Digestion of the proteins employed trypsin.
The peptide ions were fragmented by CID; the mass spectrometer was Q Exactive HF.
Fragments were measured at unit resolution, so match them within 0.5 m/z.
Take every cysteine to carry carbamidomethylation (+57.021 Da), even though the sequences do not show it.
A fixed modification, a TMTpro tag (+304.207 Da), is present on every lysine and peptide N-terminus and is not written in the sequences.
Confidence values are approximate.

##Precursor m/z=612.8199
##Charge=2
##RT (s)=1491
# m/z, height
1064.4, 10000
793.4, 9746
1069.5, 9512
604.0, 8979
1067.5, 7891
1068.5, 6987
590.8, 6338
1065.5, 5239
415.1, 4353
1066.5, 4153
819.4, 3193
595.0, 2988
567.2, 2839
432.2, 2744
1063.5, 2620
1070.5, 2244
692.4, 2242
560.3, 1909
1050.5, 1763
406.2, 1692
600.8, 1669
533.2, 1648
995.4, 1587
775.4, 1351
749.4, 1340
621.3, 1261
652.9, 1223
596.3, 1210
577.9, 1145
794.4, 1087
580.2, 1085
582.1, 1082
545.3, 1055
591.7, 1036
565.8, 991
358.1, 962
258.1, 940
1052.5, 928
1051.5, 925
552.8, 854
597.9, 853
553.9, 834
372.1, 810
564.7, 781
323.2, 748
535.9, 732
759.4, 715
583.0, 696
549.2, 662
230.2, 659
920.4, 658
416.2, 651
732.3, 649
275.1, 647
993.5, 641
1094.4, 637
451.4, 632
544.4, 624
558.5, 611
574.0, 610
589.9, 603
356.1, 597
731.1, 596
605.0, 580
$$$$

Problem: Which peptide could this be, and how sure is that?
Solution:
- TSQATPCR | 0.99

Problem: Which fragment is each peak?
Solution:
ion	m/z
b5	793.4
precursor-18^2+	604.0
y7	819.4
y3	432.2
b4	692.4
b7	1050.5
b1	406.2
y4	533.2
b5-18	775.4
b3	621.3
b5 M+1	794.4
b7 M+1	1051.5
y6	732.3

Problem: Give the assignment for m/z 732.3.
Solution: m/z: 732.3 | Ion: y6 | Description: the last 6 residues (QATPCR), charge 1+